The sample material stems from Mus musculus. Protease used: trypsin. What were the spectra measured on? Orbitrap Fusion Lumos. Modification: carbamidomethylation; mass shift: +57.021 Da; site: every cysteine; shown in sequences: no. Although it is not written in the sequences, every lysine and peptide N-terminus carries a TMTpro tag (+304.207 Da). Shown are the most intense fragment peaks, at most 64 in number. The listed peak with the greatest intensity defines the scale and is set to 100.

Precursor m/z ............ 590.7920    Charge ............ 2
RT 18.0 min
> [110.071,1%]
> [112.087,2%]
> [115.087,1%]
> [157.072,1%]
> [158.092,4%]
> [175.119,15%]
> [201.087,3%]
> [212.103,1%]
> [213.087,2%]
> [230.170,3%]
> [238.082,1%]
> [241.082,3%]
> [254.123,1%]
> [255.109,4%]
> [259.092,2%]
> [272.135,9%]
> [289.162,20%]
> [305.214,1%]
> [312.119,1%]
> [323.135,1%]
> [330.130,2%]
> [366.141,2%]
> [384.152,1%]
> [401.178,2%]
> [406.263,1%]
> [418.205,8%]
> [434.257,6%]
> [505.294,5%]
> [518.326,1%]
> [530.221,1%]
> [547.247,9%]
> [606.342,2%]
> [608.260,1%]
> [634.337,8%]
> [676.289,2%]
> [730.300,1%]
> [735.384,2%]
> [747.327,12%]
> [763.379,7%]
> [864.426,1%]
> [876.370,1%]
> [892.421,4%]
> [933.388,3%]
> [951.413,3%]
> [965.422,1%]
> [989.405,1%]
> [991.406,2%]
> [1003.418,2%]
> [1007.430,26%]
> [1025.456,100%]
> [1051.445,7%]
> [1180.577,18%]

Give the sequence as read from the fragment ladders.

The precursor's neutral mass is 1179.569 Da, given m/z 590.7920 and charge 2+.

From a start of water plus a proton (19.018), the y ions read from the C-terminal end:
y1 175.119: +156.101 = R
y2 289.162: +114.043 = N
y3 418.205: +129.043 = E
y4 547.247: +129.042 = E
y5 676.289: +129.042 = E
y6 747.327: +71.038 = A
Remainder from the last y ion to MH+: 433.25 = E with the terminal +304.21

Here is the b series, read from the N-terminus and starting from a proton (1.007):
b1 434.257: +433.250 = E with the terminal +304.21
b2 505.294: +71.037 = A
b3 634.337: +129.043 = E
b4 763.379: +129.042 = E
b5 892.421: +129.042 = E
From the end of the b ladder to the whole peptide (MH+, less water): 270.15 = a gap that could be N + R

EAEEENR matches; calculated mass 1179.569 Da.

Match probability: 99%
Marked peaks: [(112.087, "R-NH3 immonium"), (158.092, "y1-NH3"), (175.119, "y1"), (272.135, "y2-NH3"), (289.162, "y2"), (305.214, "cleaved tag"), (312.119, "AEE-H2O internal"), (330.130, "AEE internal"), (401.178, "y3-NH3"), (406.263, "a1"), (418.205, "y3"), (434.257, "b1"), (505.294, "b2"), (530.221, "y4-NH3"), (547.247, "y4"), (606.342, "a3"), (634.337, "b3"), (676.289, "y5"), (730.300, "y6-NH3"), (735.384, "a4"), (747.327, "y6"), (763.379, "b4"), (864.426, "a5"), (892.421, "b5"), (1180.577, "precursor")]